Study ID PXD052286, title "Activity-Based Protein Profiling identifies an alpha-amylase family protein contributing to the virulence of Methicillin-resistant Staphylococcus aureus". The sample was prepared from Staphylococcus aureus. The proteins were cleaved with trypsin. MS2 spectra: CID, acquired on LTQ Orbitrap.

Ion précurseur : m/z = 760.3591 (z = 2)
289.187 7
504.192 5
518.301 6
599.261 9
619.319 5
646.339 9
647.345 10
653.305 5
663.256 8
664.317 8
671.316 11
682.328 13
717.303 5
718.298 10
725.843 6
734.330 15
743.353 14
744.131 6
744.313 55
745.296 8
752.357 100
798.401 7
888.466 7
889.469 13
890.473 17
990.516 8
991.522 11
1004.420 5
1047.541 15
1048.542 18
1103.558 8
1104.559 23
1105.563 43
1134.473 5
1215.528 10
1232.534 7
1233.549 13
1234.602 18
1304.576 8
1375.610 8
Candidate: ASEEGGTEIEEVAAK
How sure: 0.90
Molecular formula: C62H102N16O28; Precursor mass error: -0.9 ppm; Backbone bonds with an ion: 4 of 14; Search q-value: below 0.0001; Species: Staphylococcus aureus; Precursor neutral mass: 1518.704 Da; Stretches of unproven order: A1-E4, G5-T7, E8-I9, E10-V12, A13-K15
Peak annotations:
289.187 7 <y3>
504.192 5 <unknown>
518.301 6 <unknown>
599.261 9 <unknown>
619.319 5 <unknown>
646.339 9 <y6>
647.345 10 <unknown>
653.305 5 <unknown>
663.256 8 <unknown>
664.317 8 <unknown>
671.316 11 <unknown>
682.328 13 <unknown>
717.303 5 <unknown>
718.298 10 <unknown>
725.843 6 <unknown>
734.330 15 <unknown>
743.353 14 <unknown>
744.131 6 <unknown>
744.313 55 <unknown>
745.296 8 <unknown>
752.357 100 <unknown>
798.401 7 <unknown>
888.466 7 <y8>
889.469 13 <unknown>
890.473 17 <unknown>
990.516 8 <unknown>
991.522 11 <unknown>
1004.420 5 <unknown>
1047.541 15 <unknown>
1048.542 18 <unknown>
1103.558 8 <y11>
1104.559 23 <unknown>
1105.563 43 <unknown>
1134.473 5 <unknown>
1215.528 10 <unknown>
1232.534 7 <unknown>
1233.549 13 <unknown>
1234.602 18 <unknown>
1304.576 8 <unknown>
1375.610 8 <unknown>